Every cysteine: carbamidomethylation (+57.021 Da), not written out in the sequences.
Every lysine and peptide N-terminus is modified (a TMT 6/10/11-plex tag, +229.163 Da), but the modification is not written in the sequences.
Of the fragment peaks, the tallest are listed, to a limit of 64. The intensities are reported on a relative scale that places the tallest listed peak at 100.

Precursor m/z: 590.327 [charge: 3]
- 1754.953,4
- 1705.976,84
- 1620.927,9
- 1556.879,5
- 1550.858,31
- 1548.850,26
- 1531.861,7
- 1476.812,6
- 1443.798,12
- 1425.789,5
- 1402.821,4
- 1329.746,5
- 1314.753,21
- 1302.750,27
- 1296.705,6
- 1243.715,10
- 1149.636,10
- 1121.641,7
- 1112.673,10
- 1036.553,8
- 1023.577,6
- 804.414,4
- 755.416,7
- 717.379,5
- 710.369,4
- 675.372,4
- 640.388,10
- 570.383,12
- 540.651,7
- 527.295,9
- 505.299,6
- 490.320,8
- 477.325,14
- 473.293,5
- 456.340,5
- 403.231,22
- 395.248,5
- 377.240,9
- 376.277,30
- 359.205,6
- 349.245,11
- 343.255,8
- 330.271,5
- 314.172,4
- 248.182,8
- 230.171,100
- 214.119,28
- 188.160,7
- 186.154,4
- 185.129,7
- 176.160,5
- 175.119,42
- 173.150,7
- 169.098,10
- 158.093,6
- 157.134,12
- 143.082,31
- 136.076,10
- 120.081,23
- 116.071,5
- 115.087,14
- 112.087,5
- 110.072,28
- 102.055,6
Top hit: FQM(ox)ELKDVER
Confidence in the match: 0.90
Theoretical neutral mass: 1767.9595 Da; Share of listed intensity explained: 31%; Protein match: DNA repair protein RAD50 (RAD50, Q92878); Protein positions: 798-807; Protein's organism: Homo sapiens; Precursor neutral mass: 1767.959 Da; Order not fixed by the main ion series: M3-D7, V8-E9
Assigned peaks:
- 1754.953,4 = ?
- 1705.976,84 = ?
- 1620.927,9 = ?
- 1556.879,5 = ?
- 1550.858,31 = ?
- 1548.850,26 = ?
- 1531.861,7 = ?
- 1476.812,6 = ?
- 1443.798,12 = ?
- 1425.789,5 = ?
- 1402.821,4 = ?
- 1329.746,5 = ?
- 1314.753,21 = ?
- 1302.750,27 = b7-CH4SO
- 1296.705,6 = ?
- 1243.715,10 = ?
- 1149.636,10 = ?
- 1121.641,7 = ?
- 1112.673,10 = ?
- 1036.553,8 = ?
- 1023.577,6 = ?
- 804.414,4 = ?
- 755.416,7 = ?
- 717.379,5 = b4-CH4SO
- 710.369,4 = ?
- 675.372,4 = b7-NH3++
- 640.388,10 = ?
- 570.383,12 = ?
- 540.651,7 = ?
- 527.295,9 = ?
- 505.299,6 = b2
- 490.320,8 = ?
- 477.325,14 = ?
- 473.293,5 = ?
- 456.340,5 = ?
- 403.231,22 = y3
- 395.248,5 = ?
- 377.240,9 = b1
- 376.277,30 = ?
- 359.205,6 = ?
- 349.245,11 = a1
- 343.255,8 = ?
- 330.271,5 = ?
- 314.172,4 = ?
- 248.182,8 = ?
- 230.171,100 = tag ion
- 214.119,28 = ?
- 188.160,7 = ?
- 186.154,4 = ?
- 185.129,7 = ?
- 176.160,5 = ?
- 175.119,42 = y1
- 173.150,7 = ?
- 169.098,10 = ?
- 158.093,6 = y1-NH3
- 157.134,12 = ?
- 143.082,31 = ?
- 136.076,10 = ?
- 120.081,23 = immonium F
- 116.071,5 = ?
- 115.087,14 = ?
- 112.087,5 = immonium R-NH3
- 110.072,28 = ?
- 102.055,6 = immonium E

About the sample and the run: Species of origin: Homo sapiens. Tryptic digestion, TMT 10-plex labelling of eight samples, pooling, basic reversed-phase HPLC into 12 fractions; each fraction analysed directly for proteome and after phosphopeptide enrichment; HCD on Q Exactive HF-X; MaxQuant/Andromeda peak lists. Sample details: strain: iPSC line with NKX2-1 GFP and SFTPC tdTomato reporters; material: iPSC-derived alveolar epithelial type 2 cells; genotype: doxycycline-inducible KRAS G12D in AAVS1; extract: whole proteome; tmt mix: doxycycline vs vehicle. Cleavage enzyme: trypsin. Acquisition was done on Q Exactive HF-X. The software merged each recognised isotope cluster into one peak at charge 1.